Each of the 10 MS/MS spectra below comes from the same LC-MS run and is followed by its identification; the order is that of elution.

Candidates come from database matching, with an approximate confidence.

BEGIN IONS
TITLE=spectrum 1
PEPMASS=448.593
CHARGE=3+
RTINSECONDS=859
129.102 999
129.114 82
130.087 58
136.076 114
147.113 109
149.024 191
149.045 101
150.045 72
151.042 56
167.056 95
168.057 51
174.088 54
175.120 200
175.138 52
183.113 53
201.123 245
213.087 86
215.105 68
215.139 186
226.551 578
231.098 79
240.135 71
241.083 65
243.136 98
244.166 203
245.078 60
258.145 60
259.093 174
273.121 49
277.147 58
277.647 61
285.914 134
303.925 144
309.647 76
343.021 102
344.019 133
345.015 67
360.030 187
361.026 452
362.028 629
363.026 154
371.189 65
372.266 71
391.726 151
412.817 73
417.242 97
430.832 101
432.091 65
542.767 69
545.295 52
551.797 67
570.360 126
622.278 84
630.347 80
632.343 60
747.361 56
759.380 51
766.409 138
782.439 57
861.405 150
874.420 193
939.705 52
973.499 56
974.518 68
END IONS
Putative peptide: IKIKNDSQIER
Confidence: good
Mods: none
Calculated mass: 1342.7569 Da
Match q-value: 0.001
Neutral mass: 1342.757 Da
Labelled peaks:
175.120	y1
417.242	y3
545.295	y4
632.343	y5
747.361	y6
861.405	y7
551.797	y9++
782.439	b7-NH3
391.726	b7-NH3++
129.114	immonium R

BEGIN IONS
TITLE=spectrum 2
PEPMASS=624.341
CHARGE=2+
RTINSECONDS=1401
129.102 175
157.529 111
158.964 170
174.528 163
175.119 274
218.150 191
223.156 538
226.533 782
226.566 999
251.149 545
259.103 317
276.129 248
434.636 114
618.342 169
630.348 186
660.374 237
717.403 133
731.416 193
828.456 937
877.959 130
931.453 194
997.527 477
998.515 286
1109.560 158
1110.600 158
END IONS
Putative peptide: HLGPVNPDTVAK
Confidence: good
Mods: none
Calculated mass: 1246.6670 Da
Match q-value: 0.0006
Protein: L-lactate dehydrogenase (cytochrome) (FOMPIDRAFT_1049707, S8FG25)
Neutral mass: 1246.667 Da
Labelled peaks:
218.150	y2
630.348	y6
997.527	y10
1110.600	y11
251.149	b2
618.342	b6
931.453	b9
129.102	y1-H2O
223.156	a2

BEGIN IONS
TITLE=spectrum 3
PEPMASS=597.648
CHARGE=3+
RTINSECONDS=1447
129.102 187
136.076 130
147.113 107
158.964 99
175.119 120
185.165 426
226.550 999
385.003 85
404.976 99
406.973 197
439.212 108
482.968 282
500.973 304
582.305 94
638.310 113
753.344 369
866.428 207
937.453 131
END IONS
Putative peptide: LVKQEQQAIDAQYEK
Confidence: good
Mods: none
Calculated mass: 1789.9210 Da
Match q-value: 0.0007
Neutral mass: 1789.922 Da
Labelled peaks:
147.113	y1
439.212	y3
638.310	y5
753.344	y6
866.428	y7
937.453	y8
129.102	y1-H2O
185.165	a2
136.076	immonium Y

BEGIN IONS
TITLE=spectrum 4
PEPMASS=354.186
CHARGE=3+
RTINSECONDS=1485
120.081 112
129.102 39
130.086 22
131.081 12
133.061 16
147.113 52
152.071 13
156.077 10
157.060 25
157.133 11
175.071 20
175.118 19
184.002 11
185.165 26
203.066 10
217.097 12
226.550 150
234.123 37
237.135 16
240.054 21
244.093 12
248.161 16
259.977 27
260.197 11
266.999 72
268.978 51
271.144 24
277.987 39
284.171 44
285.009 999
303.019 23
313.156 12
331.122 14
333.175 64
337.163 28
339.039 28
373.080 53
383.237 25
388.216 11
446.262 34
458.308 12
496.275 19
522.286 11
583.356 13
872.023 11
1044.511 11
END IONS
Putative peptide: SDQFSIVHK
Confidence: good
Mods: none
Calculated mass: 1059.5349 Da
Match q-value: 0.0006
Protein: Oxidative stress survival Svf1-like protein (FOMPIDRAFT_96051, S8G5T7)
Neutral mass: 1059.536 Da
Labelled peaks:
147.113	y1
284.171	y2
383.237	y3
583.356	y5
203.066	b2
331.122	b3
129.102	y1-H2O
130.086	y1-NH3
175.071	a2
120.081	immonium F

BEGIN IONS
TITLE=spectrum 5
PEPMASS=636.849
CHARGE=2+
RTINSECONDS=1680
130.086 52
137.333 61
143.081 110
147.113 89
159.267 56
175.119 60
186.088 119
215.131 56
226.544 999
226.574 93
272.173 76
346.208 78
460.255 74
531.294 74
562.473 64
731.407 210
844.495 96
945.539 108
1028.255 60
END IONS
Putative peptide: AAGQTLSLANAQK
Confidence: firm
Mods: none
Calculated mass: 1271.6834 Da
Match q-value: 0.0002
Neutral mass: 1271.683 Da
Labelled peaks:
147.113	y1
346.208	y3
460.255	y4
531.294	y5
731.407	y7
844.495	y8
945.539	y9
143.081	b2
130.086	y1-NH3

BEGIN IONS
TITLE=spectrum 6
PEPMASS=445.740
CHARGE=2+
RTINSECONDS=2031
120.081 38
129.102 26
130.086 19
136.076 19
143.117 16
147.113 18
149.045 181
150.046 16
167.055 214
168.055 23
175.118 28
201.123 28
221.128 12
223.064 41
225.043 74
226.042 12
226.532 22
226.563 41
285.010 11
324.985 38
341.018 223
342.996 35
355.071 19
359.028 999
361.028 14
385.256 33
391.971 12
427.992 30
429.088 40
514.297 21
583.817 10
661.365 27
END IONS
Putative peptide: AGTFEPLR
Confidence: good
Mods: none
Calculated mass: 889.4658 Da
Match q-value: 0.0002
Neutral mass: 889.465 Da
Labelled peaks:
175.118	y1
385.256	y3
514.297	y4
661.365	y5
120.081	immonium F

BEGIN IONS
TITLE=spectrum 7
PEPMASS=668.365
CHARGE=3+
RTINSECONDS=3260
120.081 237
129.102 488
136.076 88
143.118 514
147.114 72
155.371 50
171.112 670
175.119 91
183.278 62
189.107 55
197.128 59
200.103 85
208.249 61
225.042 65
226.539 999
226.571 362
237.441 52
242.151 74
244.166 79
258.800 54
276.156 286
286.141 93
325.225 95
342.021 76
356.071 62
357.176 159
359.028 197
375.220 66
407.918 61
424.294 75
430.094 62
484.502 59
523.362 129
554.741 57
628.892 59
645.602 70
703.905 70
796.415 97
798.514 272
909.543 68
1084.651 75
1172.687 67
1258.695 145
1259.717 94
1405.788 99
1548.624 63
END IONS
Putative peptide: VAAGLDAFSSSAQPVKVVKE
Confidence: good
Mods: none
Calculated mass: 2002.0735 Da
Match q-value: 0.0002
Protein: NAD-binding protein (FOMPIDRAFT_160588, S8FYR4)
Neutral mass: 2002.073 Da
Labelled peaks:
276.156	y2
375.220	y3
798.514	y7
1084.651	y10
1258.695	y12
1405.788	y13
796.415	y15++
171.112	b2
242.151	b3
909.543	y8-NH3
143.118	a2
200.103	internal AAG
286.141	internal GLD
325.225	internal PVK
357.176	internal AGLD
424.294	internal PVKV
523.362	internal PVKVV
120.081	immonium F

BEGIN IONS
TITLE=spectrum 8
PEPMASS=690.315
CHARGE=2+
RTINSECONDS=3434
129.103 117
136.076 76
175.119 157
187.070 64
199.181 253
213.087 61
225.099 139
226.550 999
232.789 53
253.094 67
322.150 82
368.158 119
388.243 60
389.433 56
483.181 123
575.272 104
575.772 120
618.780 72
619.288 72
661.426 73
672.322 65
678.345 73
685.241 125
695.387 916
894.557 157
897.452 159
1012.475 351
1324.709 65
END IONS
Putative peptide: [+42.0106]-TSHDSDPFYLR
Confidence: firm
Mods: acetylation on the N-terminus
Calculated mass: 1378.6153 Da
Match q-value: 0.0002
Protein: Mago nashi (FOMPIDRAFT_1026258, S8DSS6)
Neutral mass: 1378.615 Da
Labelled peaks:
175.119	y1
695.387	y5
897.452	y7
1012.475	y8
575.272	y9++
618.780	y10++
368.158	b3
483.181	b4
685.241	b6
213.087	b2-H2O
225.099	internal SH
253.094	internal HD
136.076	immonium Y
575.772	y9++ isotope

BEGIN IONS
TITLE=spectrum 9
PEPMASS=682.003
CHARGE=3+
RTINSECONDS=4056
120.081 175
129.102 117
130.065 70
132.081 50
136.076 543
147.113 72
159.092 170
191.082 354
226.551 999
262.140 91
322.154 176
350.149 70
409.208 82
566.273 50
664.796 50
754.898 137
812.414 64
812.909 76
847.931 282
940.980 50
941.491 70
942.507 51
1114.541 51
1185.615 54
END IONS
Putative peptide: YWADLQARPSFQATFDK
Confidence: good
Mods: none
Calculated mass: 2042.9850 Da
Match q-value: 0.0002
Neutral mass: 2042.987 Da
Labelled peaks:
147.113	y1
262.140	y2
409.208	y3
754.898	y13++
812.414	y14++
847.931	y15++
940.980	y16++
350.149	b2
129.102	y1-H2O
322.154	a2
120.081	immonium F
136.076	immonium Y
159.092	immonium W
812.909	y14++ isotope

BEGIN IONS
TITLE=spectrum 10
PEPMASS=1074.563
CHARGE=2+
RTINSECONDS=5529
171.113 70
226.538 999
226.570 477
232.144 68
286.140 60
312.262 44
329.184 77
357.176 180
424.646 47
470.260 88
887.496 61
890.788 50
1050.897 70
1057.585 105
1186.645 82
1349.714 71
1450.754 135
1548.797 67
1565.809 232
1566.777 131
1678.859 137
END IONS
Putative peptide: GLDALLDTYEGLEKGEIVGR
Confidence: firm
Mods: none
Calculated mass: 2147.1110 Da
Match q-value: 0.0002
Protein: alcohol dehydrogenase (FOMPIDRAFT_1023704, S8FQI9)
Neutral mass: 2147.111 Da
Labelled peaks:
232.144	y2
887.496	y8
1186.645	y11
1349.714	y12
1450.754	y13
1678.859	y15
171.113	b2
286.140	b3
357.176	b4
470.260	b5
329.184	a4

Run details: The sample was taken from Fomitopsis pinicola. Proteolysis was carried out with trypsin. The instrument in this experiment was Orbitrap Exploris 480.